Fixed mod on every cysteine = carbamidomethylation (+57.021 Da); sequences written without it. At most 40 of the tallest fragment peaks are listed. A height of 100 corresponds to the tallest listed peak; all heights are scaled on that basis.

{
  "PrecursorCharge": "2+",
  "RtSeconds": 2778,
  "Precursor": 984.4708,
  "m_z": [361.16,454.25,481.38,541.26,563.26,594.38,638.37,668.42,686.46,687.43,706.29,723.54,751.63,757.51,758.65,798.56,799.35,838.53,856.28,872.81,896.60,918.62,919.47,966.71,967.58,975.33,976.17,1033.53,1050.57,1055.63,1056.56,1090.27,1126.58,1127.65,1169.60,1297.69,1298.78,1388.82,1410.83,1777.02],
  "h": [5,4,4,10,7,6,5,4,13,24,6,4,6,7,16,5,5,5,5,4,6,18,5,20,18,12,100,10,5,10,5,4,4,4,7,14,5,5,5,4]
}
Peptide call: QGGEWIGNAHGAQVAMWR, 90%
PTMs: none; Calculated mass: 1966.9220 Da; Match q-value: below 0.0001; Measured neutral mass: 1966.927 Da
Peaks accounted for: 361.16 [y2]; 541.26 [b5-NH3]; 563.26 [y4]; 896.60 [b9-NH3]; 918.62 [y8]; 919.47 [y8 isotope]; 975.33 [precursor-H2O++]; 1033.53 [b10-NH3]; 1050.57 [b10]; 1055.63 [y9]; 1056.56 [y9 isotope]; 1126.58 [y10]; 1297.69 [y12]; 1298.78 [y12 isotope]; 1388.82 [b14-NH3]; 1410.83 [y13]

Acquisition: Sample from Cutibacterium granulosum DSM 20700. The protease used was trypsin. Tandem mass spectra were obtained on Orbitrap Fusion Lumos by means of CID fragmentation. Fragments were measured at unit resolution, so match them within 0.5 m/z.